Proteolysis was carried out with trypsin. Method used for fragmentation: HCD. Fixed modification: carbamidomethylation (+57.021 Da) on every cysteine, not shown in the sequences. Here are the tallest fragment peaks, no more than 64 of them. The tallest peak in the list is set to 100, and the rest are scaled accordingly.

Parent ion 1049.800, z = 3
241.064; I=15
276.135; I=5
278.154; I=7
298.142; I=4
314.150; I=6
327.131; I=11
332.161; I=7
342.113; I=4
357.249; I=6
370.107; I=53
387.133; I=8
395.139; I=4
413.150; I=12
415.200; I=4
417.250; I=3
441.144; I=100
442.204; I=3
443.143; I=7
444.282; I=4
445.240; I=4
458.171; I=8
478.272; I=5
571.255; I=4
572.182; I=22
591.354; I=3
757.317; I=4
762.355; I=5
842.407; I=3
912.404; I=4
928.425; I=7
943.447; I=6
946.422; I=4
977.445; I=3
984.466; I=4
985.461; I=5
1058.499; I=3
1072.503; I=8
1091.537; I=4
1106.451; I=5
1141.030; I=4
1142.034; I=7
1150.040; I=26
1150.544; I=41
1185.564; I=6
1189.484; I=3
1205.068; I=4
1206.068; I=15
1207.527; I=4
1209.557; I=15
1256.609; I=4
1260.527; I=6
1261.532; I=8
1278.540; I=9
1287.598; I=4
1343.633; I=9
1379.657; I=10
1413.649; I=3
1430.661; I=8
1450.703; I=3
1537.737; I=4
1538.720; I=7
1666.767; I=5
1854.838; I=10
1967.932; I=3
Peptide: DEDIFHSFDTAPDNLSSADNSMFFSPLK [90%]
PTMs: none
Chemical formula: C139H199N33O49S
Theoretical neutral mass: 3146.3815 Da
Matched intensity: 13%
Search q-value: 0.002
Precursor neutral mass: 3146.378 Da
Order not shown by the fragments: D1-H6, S7-D9, T10-A11, P12-L15, D19-F23, P26-K28
Peak annotations:
y3	357.249
y4	444.282
y5	591.354
y10	1185.564
y11	1256.609
y12	1343.633
y13	1430.661
b6	757.317
b9	1106.451
b11	1278.540
y13-NH3	1413.649
b10-H2O	1189.484
b11-H2O	1260.527
b11-H2O iso1	1261.532